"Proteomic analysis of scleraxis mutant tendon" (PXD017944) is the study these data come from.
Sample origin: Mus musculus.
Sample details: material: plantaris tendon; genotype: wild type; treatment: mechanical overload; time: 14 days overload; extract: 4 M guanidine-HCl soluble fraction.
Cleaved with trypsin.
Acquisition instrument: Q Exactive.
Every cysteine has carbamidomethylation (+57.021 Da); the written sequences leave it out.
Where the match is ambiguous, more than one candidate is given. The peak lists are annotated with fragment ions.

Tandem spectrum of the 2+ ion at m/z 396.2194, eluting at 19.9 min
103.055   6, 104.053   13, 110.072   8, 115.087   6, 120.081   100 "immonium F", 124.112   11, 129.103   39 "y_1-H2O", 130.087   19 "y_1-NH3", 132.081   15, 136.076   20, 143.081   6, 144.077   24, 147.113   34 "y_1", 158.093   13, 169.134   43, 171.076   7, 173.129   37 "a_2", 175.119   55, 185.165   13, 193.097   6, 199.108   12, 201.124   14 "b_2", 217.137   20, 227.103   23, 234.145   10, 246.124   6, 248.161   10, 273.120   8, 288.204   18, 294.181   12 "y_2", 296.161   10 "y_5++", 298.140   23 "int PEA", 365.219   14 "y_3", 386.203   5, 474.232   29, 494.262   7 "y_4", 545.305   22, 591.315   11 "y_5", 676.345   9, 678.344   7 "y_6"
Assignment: ISPEAFK (0.99)
Modifications: none
Chemical formula: C37H58N8O11
Theoretical neutral mass: 790.4225 Da
Matched intensity: 44%
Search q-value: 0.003